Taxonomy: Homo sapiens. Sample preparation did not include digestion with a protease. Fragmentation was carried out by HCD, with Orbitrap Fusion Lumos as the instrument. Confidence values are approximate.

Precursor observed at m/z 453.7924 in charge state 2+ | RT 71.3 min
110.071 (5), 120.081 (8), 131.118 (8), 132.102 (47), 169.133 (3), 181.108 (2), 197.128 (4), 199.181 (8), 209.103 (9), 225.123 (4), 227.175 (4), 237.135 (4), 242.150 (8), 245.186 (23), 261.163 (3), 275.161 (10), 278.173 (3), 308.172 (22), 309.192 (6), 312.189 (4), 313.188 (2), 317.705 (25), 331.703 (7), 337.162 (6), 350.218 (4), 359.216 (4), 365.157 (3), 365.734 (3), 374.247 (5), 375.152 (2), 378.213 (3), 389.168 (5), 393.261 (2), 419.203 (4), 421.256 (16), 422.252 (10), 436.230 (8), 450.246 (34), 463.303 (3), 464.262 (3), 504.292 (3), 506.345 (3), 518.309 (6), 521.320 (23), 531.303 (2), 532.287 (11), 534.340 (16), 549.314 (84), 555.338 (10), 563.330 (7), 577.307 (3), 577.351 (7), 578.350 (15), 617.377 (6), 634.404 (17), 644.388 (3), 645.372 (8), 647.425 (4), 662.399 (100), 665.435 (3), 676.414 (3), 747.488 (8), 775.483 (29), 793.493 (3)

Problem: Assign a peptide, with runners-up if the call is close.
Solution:
1. LQAHVLLI | 99%

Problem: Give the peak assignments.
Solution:
imm(H)	110.071
y(1)	132.102
internal AH-CO	181.108
internal AH	209.103
b(2)-NH3	225.123
y(2)-H2O	227.175
internal HV	237.135
b(2)	242.150
y(2)	245.186
b(5)^2+	275.161
internal AHV	308.172
b(3)	313.188
b(6)^2+	331.703
internal QAH	337.162
internal HVL	350.218
internal AHVL	421.256
a(4)	422.252
internal QAHV	436.230
b(4)	450.246
internal HVLL	463.303
a(5)	521.320
b(5)-H2O	531.303
b(5)-NH3	532.287
b(5)	549.314
a(6)	634.404
b(6)-H2O	644.388
b(6)-NH3	645.372
b(6)	662.399
y(6)	665.435
a(7)	747.488
b(7)	775.483
y(7)	793.493